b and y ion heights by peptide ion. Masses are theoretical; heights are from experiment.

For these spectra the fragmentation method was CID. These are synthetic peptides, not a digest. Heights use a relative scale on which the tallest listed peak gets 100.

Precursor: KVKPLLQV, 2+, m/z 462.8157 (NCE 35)
228.171/53 b2;
246.145/19 y2;
340.247/12 b6++;
349.234/12 y6++;
356.266/34 b3;
359.229/8 y3;
398.768/2 y7++;
404.276/100 b7++;
566.402/14 b5;
569.366/56 y5;
679.487/64 b6;
697.461/37 y6;
796.529/54 y7;
807.545/10 b7

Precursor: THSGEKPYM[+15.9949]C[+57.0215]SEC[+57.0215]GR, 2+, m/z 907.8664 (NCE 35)
326.146/7 b3;
383.167/1 b4;
392.171/10 y3;
512.210/32 b5;
521.214/2 y4;
539.691/2 y8++;
588.218/2 y9++;
608.246/5 y5;
640.305/39 b6;
737.358/1 b7;
745.297/10 y12++;
768.276/7 y6;
788.813/63 y13++;
857.343/11 y14++;
900.421/16 b8;
915.312/2 y7;
1047.456/4 b9;
1078.375/3 y8;
1175.428/100 y9;
1207.487/2 b10;
1303.523/20 y10;
1423.562/7 b12;
1432.565/2 y11;
1489.587/11 y12;
1576.619/10 y13

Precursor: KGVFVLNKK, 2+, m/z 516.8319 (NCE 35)
147.113/6 y1;
186.124/1 b2;
216.634/2 b4++;
275.208/4 y2;
285.192/7 b3;
374.739/6 y6++;
389.251/13 y3;
424.274/6 y7++;
432.261/19 b4;
443.779/8 b8++;
452.784/52 y8++;
502.335/29 y4;
531.329/27 b5;
601.403/20 y5;
644.413/22 b6;
748.472/31 y6;
758.456/21 b7;
847.540/12 y7;
886.551/98 b8;
904.561/100 y8

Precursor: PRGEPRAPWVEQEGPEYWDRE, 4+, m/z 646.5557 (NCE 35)
303.138/2 y4++;
304.162/3 y2;
382.877/2 b10+++;
384.669/9 y5++;
419.188/16 y3;
425.891/4 b11+++;
440.225/3 b4;
468.577/6 b12+++;
497.717/72 y7++;
511.592/26 b13+++;
524.278/4 b9++;
526.228/36 y8++;
530.599/35 b14+++;
562.950/4 b15+++;
573.812/18 b10++;
590.749/9 y9++;
605.268/40 y4;
605.964/68 b16+++;
638.333/5 b11++;
654.778/5 y10++;
660.318/21 b17+++;
682.982/1 y16+++;
693.379/3 b6;
702.363/28 b12++;
715.333/3 y17+++;
719.299/1 y11++;
722.345/14 b18+++;
758.347/3 y18+++;
760.687/14 b19+++;
766.884/55 b13++;
768.331/42 y5;
768.834/13 y12++;
795.395/100 b14++;
812.721/78 b20+++;
861.469/2 b8;
897.374/7 y6;
908.442/44 b16++;
989.974/14 b17++;
994.427/15 y7;
1051.448/10 y8;
1180.491/2 y9

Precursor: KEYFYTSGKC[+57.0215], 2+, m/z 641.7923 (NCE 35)
258.145/11 b2;
307.143/5 y2;
358.158/2 y6++;
364.165/14 y3;
366.174/16 b5++;
416.697/7 b6++;
421.208/27 b3;
431.692/5 y7++;
451.197/32 y4;
460.213/7 b7++;
488.724/9 b8++;
513.224/14 y8++;
552.245/89 y5;
552.772/41 b9++;
568.277/52 b4;
577.745/9 y9++;
715.308/66 y6;
731.340/43 b5;
832.388/32 b6;
862.376/52 y7;
919.420/30 b7;
976.441/41 b8;
1025.440/98 y8;
1104.536/100 b9;
1154.482/84 y9

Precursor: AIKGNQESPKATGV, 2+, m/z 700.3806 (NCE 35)
276.155/1 y3;
313.223/3 b3;
347.193/5 y4;
370.245/5 b4;
371.198/4 b7++;
458.740/3 y9++;
475.287/7 y5;
484.288/6 b5;
515.762/9 y10++;
527.288/2 b10++;
544.273/3 y11++;
562.807/14 b11++;
572.340/28 y6;
608.320/100 y12++;
612.346/8 b6;
613.330/33 b12++;
641.841/29 b13++;
659.372/22 y7;
664.862/14 y13++;
741.389/9 b7;
788.415/9 y8;
828.421/28 b8;
925.474/2 b9;
1030.516/3 y10;
1053.569/11 b10;
1087.538/28 y11;
1215.633/6 y12

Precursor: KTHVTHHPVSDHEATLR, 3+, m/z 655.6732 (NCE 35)
363.698/10 y6++;
389.251/3 y3;
421.212/33 y7++;
460.288/15 y4;
464.728/12 y8++;
466.277/7 b4;
469.751/8 b8++;
514.262/5 y9++;
519.286/32 b9++;
562.788/100 y10++;
567.325/3 b5;
589.330/15 y5;
620.315/52 b11++;
631.318/50 y11++;
688.845/5 b12++;
699.847/20 y12++;
704.384/20 b6;
726.389/52 y6;
750.371/50 y13++;
753.366/15 b13++;
788.884/3 b14++;
799.905/50 y14++;
841.416/67 y7;
868.435/77 y15++;
895.950/8 b16++;
918.959/35 y16++;
928.448/42 y8;
1027.517/5 y9;
1037.564/3 b9;
1124.569/57 y10;
1239.623/5 b11;
1261.628/3 y11

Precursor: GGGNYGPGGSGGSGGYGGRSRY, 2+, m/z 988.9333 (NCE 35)
425.214/8 y3;
736.337/17 y16++;
764.848/33 y17++;
846.380/21 y18++;
898.396/100 b21++;
903.401/8 y19++;
931.912/8 y20++;
972.465/8 y9;
1552.652/8 b19

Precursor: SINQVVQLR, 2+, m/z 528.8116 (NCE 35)
175.119/7 y1;
288.203/15 y2;
315.166/48 b3;
371.732/4 y6++;
416.262/37 y3;
428.754/29 y7++;
443.225/17 b4;
485.296/1 y8++;
515.330/54 y4;
542.293/17 b5;
614.398/43 y5;
641.362/14 b6;
742.457/100 y6;
769.420/6 b7;
856.500/8 y7;
882.504/8 b8